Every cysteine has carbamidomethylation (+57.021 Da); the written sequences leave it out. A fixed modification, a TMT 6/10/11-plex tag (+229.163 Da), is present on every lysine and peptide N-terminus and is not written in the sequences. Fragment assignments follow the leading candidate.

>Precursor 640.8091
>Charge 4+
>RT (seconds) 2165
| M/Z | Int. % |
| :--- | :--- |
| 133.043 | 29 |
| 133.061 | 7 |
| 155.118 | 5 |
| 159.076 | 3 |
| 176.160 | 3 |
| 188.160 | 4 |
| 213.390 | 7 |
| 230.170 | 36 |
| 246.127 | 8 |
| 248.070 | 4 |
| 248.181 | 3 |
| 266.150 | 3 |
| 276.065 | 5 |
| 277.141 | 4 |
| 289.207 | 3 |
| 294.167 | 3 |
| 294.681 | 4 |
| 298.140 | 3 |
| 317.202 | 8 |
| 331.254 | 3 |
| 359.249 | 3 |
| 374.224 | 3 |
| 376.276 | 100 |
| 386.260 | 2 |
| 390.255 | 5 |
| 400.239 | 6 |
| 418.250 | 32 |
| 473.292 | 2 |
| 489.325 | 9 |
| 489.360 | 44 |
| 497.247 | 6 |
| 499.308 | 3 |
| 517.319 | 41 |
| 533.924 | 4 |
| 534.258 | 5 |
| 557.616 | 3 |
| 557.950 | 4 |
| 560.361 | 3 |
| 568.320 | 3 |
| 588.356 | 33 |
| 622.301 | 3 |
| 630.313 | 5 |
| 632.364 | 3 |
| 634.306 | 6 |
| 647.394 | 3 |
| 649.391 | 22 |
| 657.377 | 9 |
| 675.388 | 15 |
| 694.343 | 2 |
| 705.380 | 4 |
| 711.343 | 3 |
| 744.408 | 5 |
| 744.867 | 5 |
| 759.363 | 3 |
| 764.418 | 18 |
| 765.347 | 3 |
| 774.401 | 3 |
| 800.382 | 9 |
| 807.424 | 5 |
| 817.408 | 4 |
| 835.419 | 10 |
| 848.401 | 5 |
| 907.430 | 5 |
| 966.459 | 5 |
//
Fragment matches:
whole tag 230.170
a1 289.207
b1 317.202
a2 390.255
b2-H2O 400.239
b2 418.250
a3 489.325
b3-H2O 499.308
b3 517.319
a4 560.361
b4 588.356
a5 647.394
b5-H2O 657.377
b5 675.388
y13^2+ 711.343
Proposed peptides:
- STVASEGDYGETGIEAFELEAR (0.85)
PTMs: only the fixed ones
Calculated mass: 2559.2179 Da
Precursor mass error: -4.2 ppm
Bond coverage: 6 of 21
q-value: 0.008
From protein: Metabotropic glutamate receptor 2 (Grm2, Q14BI2)
Organism: Mus musculus
Residues whose order the peaks leave open: E6-Y9, G10-R22

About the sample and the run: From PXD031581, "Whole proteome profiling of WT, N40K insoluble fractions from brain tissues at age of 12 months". The sample was obtained from Mus musculus. Experimental condition: run type: fraction series; material: hippocampus; time: 12 months of age; extract: RIPA-insoluble fraction (8 M urea, 2% SDS); tmt mix: wild type and N40K transgenic; fraction: 33. The digest was prepared with trypsin. Fragmentation by HCD; spectra measured on Q Exactive HF.